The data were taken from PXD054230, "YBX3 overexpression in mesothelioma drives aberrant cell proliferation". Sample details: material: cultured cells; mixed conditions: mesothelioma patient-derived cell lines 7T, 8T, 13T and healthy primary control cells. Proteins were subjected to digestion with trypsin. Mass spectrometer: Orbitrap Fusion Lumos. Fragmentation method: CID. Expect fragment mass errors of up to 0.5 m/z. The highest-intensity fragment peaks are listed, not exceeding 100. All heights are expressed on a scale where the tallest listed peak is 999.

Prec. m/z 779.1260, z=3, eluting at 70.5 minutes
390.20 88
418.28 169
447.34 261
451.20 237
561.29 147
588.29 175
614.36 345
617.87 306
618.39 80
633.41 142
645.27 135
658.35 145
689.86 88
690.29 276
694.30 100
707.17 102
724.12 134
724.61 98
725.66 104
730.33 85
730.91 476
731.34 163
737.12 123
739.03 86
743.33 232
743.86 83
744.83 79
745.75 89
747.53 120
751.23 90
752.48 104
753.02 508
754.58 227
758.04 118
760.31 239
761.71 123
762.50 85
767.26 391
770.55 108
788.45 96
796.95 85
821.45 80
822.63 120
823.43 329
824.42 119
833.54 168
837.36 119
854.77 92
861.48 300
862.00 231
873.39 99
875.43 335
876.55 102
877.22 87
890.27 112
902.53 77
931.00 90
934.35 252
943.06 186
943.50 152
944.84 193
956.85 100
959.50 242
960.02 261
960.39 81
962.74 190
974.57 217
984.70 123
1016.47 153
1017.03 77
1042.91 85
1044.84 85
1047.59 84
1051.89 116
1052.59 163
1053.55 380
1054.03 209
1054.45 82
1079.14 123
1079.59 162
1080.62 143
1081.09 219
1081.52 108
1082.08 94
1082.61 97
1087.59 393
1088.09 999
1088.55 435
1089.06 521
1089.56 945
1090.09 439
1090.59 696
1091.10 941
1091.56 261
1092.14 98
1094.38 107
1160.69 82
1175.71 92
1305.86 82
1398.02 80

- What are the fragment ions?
  451.20 is y1, 614.36 is y2, 743.33 is y3, 1175.71 is y4, 730.91 is y7^2, 959.50 is y11^2, 418.28 is b1, 645.27 is b3, 760.31 is b4, 875.43 is b5, 1047.59 is b7, 1160.69 is b8, 796.95 is b9^2, 861.48 is b10^2, 943.06 is b11^2, 390.20 is a1, 876.55 is b5 isotope

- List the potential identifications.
  [TMTpro]-ILNDDTALK[TMTpro]EYK[TMTpro]
Match confidence: 99%
Next best: none in contention

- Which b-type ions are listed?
  b1, b3, b4, b5, b7, b8, b9, b10 and b11.